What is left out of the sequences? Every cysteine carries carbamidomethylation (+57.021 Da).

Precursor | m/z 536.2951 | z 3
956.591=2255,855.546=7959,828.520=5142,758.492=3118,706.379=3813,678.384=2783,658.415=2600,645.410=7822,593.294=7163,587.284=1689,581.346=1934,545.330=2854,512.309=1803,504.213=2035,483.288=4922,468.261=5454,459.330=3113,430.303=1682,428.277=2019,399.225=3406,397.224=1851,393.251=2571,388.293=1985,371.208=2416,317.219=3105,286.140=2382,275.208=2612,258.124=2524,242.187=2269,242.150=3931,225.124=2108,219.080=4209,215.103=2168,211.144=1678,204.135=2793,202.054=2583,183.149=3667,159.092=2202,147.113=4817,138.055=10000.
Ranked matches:
1. AM[+15.9949]VDAFTPIWALKK, almost certain
Modified residues: oxidation on M2
Mass error: +2.8 ppm
Explained intensity: 44%
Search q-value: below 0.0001
Protein: Glutamate dehydrogenase (gluD, D5RE87)
Taxon: Fusobacterium nucleatum
Precursor neutral mass: 1605.863 Da
Order taken from the database: A1-M2, V3-A5
Ion assignments: 147.113 (y1), 275.208 (y2), 388.293 (y3), 459.330 (y4), 645.410 (y5), 758.492 (y6), 855.546 (y7), 428.277 (y7^2), 956.591 (y8), 219.080 (b2), 504.213 (b5), 587.284 (b6-CH4SO), 286.140 (int. VDA), 371.208 (int. IWA), 397.224 (int. PIW), 468.261 (int. PIWA), 581.346 (int. PIWAL), 159.092 (W immonium)
Further peaks fit a co-eluting peptide: IQAVLDILGK [z=2] - 204.135 (y2), 242.150 (b2), 317.219 (y3), 430.303 (y4), 545.330 (y5), 658.415 (y6), 828.520 (y8)

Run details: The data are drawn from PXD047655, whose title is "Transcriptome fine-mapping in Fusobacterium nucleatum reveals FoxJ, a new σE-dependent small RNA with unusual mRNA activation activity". Taxonomy: Fusobacterium nucleatum subsp. nucleatum ATCC 23726. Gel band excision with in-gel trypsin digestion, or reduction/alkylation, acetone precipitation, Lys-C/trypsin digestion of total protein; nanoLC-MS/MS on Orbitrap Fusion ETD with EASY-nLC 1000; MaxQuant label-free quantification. The sample: strain: ATCC 23726; material: cells; genome: NZ_CP028109.1. Proteins were proteolysed with trypsin. The measurements used Orbitrap Fusion as the mass spectrometer and HCD for fragmentation.